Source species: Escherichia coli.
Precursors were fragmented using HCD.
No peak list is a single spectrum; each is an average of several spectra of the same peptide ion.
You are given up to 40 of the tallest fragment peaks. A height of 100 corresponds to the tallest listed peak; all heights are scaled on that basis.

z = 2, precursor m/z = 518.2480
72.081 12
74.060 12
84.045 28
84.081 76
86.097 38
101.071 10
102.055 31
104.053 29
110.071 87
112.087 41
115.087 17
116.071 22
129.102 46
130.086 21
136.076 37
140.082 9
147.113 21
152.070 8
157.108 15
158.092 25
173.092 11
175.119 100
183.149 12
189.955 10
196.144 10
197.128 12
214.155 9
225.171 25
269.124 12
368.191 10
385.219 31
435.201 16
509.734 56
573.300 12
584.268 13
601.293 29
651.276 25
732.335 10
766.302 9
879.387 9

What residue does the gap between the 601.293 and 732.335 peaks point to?
Observed difference: 131.042. Matching residue: methionine (M). Residue mass: 131.040.

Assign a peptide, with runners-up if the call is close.
  RLDSEMER, high

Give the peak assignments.
  84.045 E-18 immonium
  86.097 L/I immonium
  102.055 E immonium
  104.053 M immonium
  112.087 R-17 immonium
  157.108 y1-18
  158.092 y1-17
  175.119 y1
  368.191 b3-17
  385.219 b3
  435.201 y3
  509.734 p-17^2
  573.300 a5
  584.268 b5-17
  601.293 b5
  651.276 y5
  732.335 b6
  766.302 y6
  879.387 y7